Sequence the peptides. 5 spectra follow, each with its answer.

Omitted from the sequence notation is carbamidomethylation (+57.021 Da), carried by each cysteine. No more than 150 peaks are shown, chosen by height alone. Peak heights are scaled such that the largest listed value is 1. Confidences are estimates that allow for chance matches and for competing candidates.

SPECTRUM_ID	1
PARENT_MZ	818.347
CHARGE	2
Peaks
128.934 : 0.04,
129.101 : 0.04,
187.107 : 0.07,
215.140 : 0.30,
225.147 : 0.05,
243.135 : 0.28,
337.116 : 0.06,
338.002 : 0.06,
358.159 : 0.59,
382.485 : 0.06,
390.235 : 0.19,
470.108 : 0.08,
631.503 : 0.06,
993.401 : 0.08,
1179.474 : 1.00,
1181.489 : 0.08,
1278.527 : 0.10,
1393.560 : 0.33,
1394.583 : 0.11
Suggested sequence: IEDVGEDDEEDKDK
Reliability: 0.90
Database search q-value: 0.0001
Fragment assignments: 390.235 (y3); 993.401 (y8); 1179.474 (y10); 1278.527 (y11); 1393.560 (y12); 243.135 (b2); 358.159 (b3); 129.101 (y1-H2O); 215.140 (a2)

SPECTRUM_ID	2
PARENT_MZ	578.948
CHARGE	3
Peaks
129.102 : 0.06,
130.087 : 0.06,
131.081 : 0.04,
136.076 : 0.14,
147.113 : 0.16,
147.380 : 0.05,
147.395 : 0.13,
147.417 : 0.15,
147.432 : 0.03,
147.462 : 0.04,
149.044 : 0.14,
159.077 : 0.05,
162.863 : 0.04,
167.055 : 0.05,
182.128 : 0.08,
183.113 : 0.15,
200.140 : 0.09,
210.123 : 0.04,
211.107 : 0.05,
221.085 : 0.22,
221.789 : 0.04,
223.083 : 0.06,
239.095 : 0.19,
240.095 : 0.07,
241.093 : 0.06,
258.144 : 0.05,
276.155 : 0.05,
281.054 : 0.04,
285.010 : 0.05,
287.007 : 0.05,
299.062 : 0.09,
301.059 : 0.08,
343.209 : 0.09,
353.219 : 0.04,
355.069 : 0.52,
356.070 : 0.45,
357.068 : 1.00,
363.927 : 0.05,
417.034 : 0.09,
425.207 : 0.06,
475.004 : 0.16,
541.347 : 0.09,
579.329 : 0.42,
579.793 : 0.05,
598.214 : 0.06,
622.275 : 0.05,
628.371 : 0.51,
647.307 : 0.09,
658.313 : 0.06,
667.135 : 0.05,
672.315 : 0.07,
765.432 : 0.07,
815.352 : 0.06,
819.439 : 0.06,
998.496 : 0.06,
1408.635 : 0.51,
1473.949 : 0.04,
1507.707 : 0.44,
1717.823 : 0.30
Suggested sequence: QVVDMMEHHPGVVEK
Reliability: 0.99
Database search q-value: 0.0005
Fragment assignments: 147.113 (y1); 276.155 (y2); 628.371 (y6); 765.432 (y7); 647.307 (y11²⁺); 1408.635 (y12); 1507.707 (y13); 129.102 (y1-H2O); 130.087 (y1-NH3); 258.144 (y2-H2O); 210.123 (b2-H2O); 211.107 (b2-NH3); 425.207 (b4-NH3); 815.352 (b7-H2O); 622.275 (b11-H2O²⁺); 200.140 (a2); 353.219 (int PGVV)

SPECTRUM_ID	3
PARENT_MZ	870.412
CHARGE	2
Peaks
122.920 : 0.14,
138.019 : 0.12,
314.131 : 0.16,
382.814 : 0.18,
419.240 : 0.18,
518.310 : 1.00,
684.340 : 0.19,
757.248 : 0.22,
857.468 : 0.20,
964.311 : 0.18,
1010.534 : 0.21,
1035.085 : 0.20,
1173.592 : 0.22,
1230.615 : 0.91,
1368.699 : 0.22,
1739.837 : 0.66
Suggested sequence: AWDHGYLTYDVPFR
Reliability: 0.90
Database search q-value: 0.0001
Fragment assignments: 419.240 (y3); 518.310 (y4); 1010.534 (y8); 1173.592 (y9); 1230.615 (y10); 684.340 (y11²⁺)

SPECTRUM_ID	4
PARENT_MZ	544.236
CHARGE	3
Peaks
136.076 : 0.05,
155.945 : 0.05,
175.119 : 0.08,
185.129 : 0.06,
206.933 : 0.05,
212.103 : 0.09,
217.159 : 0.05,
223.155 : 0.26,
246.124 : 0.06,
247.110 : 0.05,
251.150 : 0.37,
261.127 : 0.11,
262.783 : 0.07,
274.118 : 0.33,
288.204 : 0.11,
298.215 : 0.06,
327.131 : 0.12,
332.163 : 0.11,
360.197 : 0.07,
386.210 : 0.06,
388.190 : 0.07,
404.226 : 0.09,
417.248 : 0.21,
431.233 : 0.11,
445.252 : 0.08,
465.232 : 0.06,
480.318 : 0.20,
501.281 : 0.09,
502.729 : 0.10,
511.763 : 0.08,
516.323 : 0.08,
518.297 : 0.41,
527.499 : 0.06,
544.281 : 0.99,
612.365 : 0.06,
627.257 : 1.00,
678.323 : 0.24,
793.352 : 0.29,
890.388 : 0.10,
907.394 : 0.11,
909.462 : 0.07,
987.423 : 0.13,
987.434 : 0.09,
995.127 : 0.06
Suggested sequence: HICTDPNDCTELR
Reliability: 0.99
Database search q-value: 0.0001
Fragment assignments: 175.119 (y1); 288.204 (y2); 417.248 (y3); 518.297 (y4); 678.323 (y5); 793.352 (y6); 907.394 (y7); 502.729 (y8²⁺); 251.150 (b2); 627.257 (b5); 987.423 (y8-NH3); 223.155 (a2); 212.103 (int PN); 327.131 (int DPN)

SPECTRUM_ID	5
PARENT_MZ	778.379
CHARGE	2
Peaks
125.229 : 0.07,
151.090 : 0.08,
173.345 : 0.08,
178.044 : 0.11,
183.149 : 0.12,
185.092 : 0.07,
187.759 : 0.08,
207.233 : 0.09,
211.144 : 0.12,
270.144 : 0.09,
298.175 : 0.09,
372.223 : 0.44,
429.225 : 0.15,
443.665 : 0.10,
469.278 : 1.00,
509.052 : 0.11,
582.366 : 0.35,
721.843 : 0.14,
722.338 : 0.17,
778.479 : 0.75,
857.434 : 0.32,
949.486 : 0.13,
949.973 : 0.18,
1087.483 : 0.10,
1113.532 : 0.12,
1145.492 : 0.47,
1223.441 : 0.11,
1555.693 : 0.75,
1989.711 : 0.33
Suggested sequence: LPSLSEDDTEPPQK
Reliability: 0.90
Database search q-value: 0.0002
Fragment assignments: 372.223 (y3); 469.278 (y4); 1145.492 (y10); 721.843 (y13²⁺); 211.144 (b2); 298.175 (b3); 1087.483 (b10); 183.149 (a2); 185.092 (int PS); 722.338 (y13²⁺ M+1)

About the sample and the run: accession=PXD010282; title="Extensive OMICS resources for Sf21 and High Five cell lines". Species listed for the study: Spodoptera frugiperda and Trichoplusia ni. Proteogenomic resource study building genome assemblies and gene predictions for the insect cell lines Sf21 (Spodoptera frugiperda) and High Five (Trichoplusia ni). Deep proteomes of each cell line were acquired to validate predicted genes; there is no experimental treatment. Proteolytic enzyme: trypsin. Charge deconvolution was applied to those fragments whose charge was readable.